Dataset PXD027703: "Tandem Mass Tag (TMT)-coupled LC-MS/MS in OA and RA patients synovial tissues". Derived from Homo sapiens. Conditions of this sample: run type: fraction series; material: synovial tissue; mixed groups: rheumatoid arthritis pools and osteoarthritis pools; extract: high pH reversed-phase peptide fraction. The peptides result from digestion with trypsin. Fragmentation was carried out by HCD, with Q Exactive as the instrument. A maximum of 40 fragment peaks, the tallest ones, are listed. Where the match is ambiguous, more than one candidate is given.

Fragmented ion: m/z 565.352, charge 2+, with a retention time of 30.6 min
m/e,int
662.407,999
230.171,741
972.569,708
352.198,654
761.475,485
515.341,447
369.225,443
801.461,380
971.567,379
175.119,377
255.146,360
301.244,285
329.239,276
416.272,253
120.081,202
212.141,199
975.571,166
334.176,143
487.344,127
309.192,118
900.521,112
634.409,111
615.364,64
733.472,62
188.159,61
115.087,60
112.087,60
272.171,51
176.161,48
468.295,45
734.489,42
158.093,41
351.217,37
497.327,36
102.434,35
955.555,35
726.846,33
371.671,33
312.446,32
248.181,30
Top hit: (+229.16)-VSVFVPPR
Estimated confidence: secure
Next best: none
Formula: C51[13C]4H89N12[15N]O12
Calculated mass: 1128.6858 Da
Residues the ladder does not order: none
Peak annotations:
mz,ion
175.12,y1
272.17,y2
369.23,y3
468.30,y4
615.36,y5
801.46,y7
329.24,b1
416.27,b2
515.34,b3
662.41,b4
761.48,b5
158.09,y1-NH3
255.15,y2-NH3
351.22,y3-H2O
352.20,y3-NH3
497.33,b3-H2O
301.24,a1
487.34,a3
634.41,a4
334.18,internal SVF
112.09,imm. R-NH3
120.08,imm. F
230.17,tag ion